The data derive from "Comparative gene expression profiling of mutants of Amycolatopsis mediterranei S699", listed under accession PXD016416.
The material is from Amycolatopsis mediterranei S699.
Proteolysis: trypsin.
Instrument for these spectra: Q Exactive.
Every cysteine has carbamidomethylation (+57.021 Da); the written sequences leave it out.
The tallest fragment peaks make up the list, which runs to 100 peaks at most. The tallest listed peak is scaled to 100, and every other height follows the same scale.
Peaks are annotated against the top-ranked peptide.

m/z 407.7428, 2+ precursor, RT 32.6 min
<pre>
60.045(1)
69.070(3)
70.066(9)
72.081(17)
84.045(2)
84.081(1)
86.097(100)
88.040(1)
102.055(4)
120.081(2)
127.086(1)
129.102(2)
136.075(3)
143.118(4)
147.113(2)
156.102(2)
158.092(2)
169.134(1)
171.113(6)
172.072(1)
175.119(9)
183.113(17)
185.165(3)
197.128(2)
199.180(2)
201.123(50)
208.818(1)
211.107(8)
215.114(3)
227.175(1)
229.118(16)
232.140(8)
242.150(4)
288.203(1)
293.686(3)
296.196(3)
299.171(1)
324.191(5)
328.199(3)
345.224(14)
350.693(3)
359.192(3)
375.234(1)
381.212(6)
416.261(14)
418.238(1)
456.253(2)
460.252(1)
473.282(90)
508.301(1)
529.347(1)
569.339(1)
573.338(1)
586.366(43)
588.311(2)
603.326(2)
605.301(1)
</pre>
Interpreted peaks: imm(V) (72.081), imm(E-H2O) (84.045), imm(L/I) (86.097), a1 (102.055), internal IG-CO (143.118), y1-NH3 (158.092), internal IG (171.113), y1 (175.119), a2 (201.123), b2-H2O (211.107), y2-NH3 (215.114), b2 (229.118), y2 (232.140), internal IGA (242.150), y6^2 (293.686), internal GALG (299.171), b3-H2O (324.191), y3-NH3 (328.199), y3 (345.224), b4-H2O (381.212), y4 (416.261), y5-NH3 (456.253), y5 (473.282), y6-NH3 (569.339), y6 (586.366)
Putative peptide: EVIGALGR
Certainty: 0.99
Runners-up: -
Bonds covered: 6 of 7 | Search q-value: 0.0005 | From protein: BFN domain-containing protein (RAM_25395, A0A9R0NZI2) | Location: 63-70 | Organism: Amycolatopsis mediterranei